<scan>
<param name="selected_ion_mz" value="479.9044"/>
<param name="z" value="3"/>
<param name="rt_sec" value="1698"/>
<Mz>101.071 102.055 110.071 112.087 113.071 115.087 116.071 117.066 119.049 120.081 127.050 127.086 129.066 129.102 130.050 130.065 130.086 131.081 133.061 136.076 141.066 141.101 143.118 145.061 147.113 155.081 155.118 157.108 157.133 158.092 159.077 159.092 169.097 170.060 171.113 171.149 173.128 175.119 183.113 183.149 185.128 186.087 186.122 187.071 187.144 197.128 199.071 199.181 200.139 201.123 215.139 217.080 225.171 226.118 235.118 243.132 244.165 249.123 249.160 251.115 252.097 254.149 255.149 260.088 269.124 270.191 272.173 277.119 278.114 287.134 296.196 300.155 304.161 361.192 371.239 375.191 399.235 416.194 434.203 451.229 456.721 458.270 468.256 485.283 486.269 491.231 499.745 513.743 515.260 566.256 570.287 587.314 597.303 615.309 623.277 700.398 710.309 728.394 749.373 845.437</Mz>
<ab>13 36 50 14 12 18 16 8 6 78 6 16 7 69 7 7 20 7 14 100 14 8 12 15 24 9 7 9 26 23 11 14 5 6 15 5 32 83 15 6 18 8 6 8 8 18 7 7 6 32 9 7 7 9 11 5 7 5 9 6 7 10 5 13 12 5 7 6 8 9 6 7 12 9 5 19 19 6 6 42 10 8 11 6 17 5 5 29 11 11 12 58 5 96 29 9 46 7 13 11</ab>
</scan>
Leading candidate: RLESEISGDFER
Reliability: 90%
Next best: RLESELSGDFER 5%
I/L variants: identical fragment masses.
Elemental formula: C60H96N18O23
Matched intensity: 41%
Measured neutral mass: 1436.691 Da
Ions assigned, assuming the first:
  102.055 E immonium
  112.087 R-NH3 immonium
  120.081 F immonium
  127.086 b2-NH3 2+
  157.108 y1-H2O
  158.092 y1-NH3
  175.119 y1
  226.118 y3 2+
  260.088 internal-SGD
  270.191 b2
  287.134 y2-NH3
  304.161 y2
  371.239 a3
  399.235 b3
  434.203 y3-NH3
  451.229 y3
  458.270 a4
  468.256 b4-H2O
  486.269 b4
  566.256 y4
  587.314 a5
  597.303 b5-H2O
  615.309 b5
  623.277 y5
  700.398 a6
  710.309 y6
  728.394 b6

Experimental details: Peptides were produced with trypsin as the protease. Dissociation method: HCD.